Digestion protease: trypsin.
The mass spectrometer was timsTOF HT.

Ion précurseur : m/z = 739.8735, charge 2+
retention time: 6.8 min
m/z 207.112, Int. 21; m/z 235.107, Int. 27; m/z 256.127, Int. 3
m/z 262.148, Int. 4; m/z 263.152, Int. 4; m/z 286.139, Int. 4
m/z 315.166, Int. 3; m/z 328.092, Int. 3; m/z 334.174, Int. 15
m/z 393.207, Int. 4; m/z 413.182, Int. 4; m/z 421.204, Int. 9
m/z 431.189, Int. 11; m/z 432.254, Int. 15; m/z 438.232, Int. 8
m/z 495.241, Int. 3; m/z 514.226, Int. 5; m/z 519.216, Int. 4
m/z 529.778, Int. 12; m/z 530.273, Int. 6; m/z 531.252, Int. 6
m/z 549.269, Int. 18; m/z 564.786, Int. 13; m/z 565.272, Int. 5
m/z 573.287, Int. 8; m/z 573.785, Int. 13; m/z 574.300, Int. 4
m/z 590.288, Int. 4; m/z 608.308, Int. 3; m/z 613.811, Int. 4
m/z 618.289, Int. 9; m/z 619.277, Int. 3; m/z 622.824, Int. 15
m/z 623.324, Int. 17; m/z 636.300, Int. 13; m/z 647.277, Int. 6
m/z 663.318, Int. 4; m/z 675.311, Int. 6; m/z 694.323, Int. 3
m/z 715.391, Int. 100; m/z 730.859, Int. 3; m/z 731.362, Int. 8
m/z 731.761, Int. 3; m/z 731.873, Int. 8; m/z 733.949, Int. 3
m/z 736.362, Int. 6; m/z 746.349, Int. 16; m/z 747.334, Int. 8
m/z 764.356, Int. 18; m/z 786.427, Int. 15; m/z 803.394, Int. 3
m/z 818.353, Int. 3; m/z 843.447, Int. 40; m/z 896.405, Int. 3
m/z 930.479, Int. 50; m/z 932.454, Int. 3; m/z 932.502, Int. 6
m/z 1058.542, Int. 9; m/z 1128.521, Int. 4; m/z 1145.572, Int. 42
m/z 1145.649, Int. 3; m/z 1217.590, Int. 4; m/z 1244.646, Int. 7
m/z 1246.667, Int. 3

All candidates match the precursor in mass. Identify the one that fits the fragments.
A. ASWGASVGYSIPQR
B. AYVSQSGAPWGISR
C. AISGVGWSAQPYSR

B. The b and y ion matches total 0 for A, 19 for B and 2 for C.

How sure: near certain, 99%
Labelled peaks: [(715.391, "y6"), (930.479, "y9"), (1145.572, "y11"), (843.447, "y8"), (235.107, "b2"), (207.112, "a2"), (549.269, "b5"), (764.356, "b8"), (623.324, "y12²⁺ M+1"), (746.349, "b8-H2O"), (334.174, "b3"), (432.254, "y4"), (786.427, "y7"), (622.824, "y12²⁺"), (636.300, "b6"), (564.786, "y11-NH3²⁺"), (529.778, "y10²⁺"), (618.289, "b6-H2O"), (421.204, "b4"), (1058.542, "y10"), (747.334, "b8-NH3"), (731.362, "prec-NH3²⁺"), (573.287, "y11²⁺"), (1244.646, "y12"), (736.362, "a8"), (675.311, "b7-H2O"), (531.252, "b5-H2O"), (1128.521, "y11-NH3"), (613.811, "y12-H2O²⁺"), (262.148, "y2"), (1217.590, "b12"), (619.277, "b6-NH3"), (315.166, "int VSQ"), (730.859, "prec-H2O²⁺"), (608.308, "a6")]